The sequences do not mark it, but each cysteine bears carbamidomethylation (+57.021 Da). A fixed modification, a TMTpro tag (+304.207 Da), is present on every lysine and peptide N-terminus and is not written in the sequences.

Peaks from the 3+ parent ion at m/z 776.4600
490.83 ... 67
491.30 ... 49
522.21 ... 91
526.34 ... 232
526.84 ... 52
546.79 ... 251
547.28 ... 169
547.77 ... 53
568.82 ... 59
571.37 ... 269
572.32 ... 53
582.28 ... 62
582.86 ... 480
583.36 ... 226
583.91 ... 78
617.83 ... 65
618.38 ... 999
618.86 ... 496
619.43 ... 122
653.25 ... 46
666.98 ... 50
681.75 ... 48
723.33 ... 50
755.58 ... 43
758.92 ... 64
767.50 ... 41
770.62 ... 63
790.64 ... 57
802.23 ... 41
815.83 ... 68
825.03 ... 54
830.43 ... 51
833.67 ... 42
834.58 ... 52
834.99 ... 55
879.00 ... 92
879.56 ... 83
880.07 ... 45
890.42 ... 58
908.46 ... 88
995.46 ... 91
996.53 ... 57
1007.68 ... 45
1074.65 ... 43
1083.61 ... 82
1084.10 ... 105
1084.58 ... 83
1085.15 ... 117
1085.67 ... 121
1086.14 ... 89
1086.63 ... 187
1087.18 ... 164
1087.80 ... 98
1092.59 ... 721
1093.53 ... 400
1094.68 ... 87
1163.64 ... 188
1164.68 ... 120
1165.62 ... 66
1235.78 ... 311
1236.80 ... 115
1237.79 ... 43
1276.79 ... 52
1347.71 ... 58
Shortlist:
- KNEALAPPLVDAEPVR | strong, 90%
Molecular formula: C92[13C]14H177N23[15N]4O30 | Mass error: +3.3 ppm | Share of listed intensity explained: 51% | Species: Macaca mulatta | Neutral mass: 2326.358 Da | Order taken from the database: K1-E3, P8-D11, A12-R16
Peak annotations: 490.83 b3^2, 526.34 b4^2, 546.79 y10^2, 571.37 y5, 572.32 y5 13C, 582.28 y11^2, 583.36 b5^2, 618.38 b6^2, 666.98 b7^2, 834.58 b2-NH3, 879.00 b11^2, 995.46 y9, 996.53 y9 13C, 1092.59 y10, 1093.53 y10 13C, 1163.64 y11, 1235.78 b6, 1236.80 b6 13C, 1276.79 y12, 1347.71 y13

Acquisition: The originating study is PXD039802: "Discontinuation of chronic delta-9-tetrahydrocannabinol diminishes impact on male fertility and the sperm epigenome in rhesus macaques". The sample is from Macaca mulatta. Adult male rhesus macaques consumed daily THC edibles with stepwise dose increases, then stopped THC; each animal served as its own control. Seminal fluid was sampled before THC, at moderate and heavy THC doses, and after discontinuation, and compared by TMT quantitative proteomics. Experimental condition: run type: fraction series; material: seminal fluid; mixed conditions: pre-THC, moderate THC, heavy THC and post-discontinuation samples plus pooled reference. The proteins had been digested by trypsin. Instrument | Orbitrap Fusion. Fragment tolerance: 0.5 m/z.